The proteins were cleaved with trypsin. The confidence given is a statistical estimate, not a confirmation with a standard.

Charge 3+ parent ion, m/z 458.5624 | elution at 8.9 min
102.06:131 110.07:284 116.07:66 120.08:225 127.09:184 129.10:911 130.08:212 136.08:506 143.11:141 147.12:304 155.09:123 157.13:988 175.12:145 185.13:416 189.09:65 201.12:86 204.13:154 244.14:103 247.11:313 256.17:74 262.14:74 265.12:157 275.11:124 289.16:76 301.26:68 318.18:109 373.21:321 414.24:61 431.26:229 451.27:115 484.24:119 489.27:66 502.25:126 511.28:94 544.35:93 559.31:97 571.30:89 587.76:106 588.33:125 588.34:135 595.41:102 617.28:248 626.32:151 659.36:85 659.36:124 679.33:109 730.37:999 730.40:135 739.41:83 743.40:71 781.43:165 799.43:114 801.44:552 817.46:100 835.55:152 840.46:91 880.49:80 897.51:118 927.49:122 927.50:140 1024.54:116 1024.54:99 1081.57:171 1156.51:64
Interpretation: EYGPSTLHVQDK - firm
Chemical formula: C60H92N16O21 | Precursor error: +2.2 ppm | Share of listed intensity explained: 26% | Backbone bonds with an ion: 9 of 11 | Order taken from the database: E1-Y2, V9-Q10
Interpreted peaks: 147.12 is y1; 262.14 is y2; 489.27 is y4; 626.32 is y5; 739.41 is y6; 840.46 is y7; 927.49 is y8; 1024.54 is y9; 1081.57 is y10; 129.10 is y1-H2O; 102.06 is a1; 265.12 is a2; 110.07 is imm(H); 136.08 is imm(Y)